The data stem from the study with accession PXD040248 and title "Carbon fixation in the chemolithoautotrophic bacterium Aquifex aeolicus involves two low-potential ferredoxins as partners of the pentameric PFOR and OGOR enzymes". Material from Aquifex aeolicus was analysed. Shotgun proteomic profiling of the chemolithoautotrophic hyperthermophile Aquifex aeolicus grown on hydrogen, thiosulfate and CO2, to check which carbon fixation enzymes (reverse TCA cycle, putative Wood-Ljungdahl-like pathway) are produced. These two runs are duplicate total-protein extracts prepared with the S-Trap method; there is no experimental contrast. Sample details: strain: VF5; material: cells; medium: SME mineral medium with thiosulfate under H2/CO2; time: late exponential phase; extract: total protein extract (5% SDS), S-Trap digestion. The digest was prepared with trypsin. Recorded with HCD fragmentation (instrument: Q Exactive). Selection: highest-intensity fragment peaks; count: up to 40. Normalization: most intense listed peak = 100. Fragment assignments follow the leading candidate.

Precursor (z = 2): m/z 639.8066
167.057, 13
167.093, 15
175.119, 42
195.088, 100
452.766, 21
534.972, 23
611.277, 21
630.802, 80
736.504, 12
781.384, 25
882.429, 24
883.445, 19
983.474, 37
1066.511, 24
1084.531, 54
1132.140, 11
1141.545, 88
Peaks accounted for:
167.09	a2
175.12	y1
195.09	b2
611.28	y5
630.80	parent-18^2
781.38	y7
882.43	y8
983.47	y9
1066.51	y10-18
1084.53	y10
1141.55	y11
Top hit: HGTTTGISAYDR
ID confidence: near certain
Lower-ranked matches: none
Modified residues: none | Formula: C53H83N17O20 | Calculated monoisotopic mass: 1277.6000 Da | Matched intensity: 84% | Protein match: Riboflavin biosynthesis protein RibBA (ribBA, O66679) | Species: Aquifex aeolicus | Measured neutral mass: 1277.599 Da | Residues the ladder does not order: G6-I7, S8-D11